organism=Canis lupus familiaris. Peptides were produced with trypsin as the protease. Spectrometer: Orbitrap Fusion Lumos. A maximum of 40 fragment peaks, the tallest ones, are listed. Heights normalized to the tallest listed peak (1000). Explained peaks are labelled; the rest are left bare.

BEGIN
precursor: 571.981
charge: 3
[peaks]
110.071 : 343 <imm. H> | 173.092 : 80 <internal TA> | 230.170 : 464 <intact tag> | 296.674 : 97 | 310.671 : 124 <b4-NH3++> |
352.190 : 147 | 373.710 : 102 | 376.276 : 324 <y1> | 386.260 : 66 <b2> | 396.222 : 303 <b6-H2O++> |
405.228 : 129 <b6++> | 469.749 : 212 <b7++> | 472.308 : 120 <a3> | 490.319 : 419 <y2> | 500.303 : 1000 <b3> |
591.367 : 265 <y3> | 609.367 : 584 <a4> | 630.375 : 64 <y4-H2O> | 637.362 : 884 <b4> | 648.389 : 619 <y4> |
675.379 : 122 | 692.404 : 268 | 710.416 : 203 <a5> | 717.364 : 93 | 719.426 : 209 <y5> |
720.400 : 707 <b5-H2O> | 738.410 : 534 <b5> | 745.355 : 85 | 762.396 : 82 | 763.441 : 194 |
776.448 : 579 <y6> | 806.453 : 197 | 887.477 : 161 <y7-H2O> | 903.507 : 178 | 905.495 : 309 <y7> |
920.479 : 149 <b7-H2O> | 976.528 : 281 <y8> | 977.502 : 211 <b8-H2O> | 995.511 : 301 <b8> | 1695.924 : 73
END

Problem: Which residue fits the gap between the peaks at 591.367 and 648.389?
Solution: For a gap of 57.022, the match is glycine (G), with residue mass 57.021.

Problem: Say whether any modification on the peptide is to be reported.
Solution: Yes, specifically a TMT 6/10/11-plex tag on the N-terminus and a TMT 6/10/11-plex tag on K13.

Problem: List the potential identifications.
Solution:
  [TMT6plex]-VGNHTAEGAGTNK[TMT6plex] | 99%

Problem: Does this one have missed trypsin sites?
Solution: Missed sites: 0.

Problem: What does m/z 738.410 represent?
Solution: The peak at m/z 738.410 belongs to b5, i.e. the first 5 residues (VGNHT), charge 1+.

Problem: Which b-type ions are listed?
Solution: b2, b3, b4, b5, b6, b7 and b8.

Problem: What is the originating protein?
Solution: Double-stranded RNA-binding protein Staufen homolog 1 (STAU1, A0A8C0S4S1), residues 426 to 438 (shared; other genes: 2).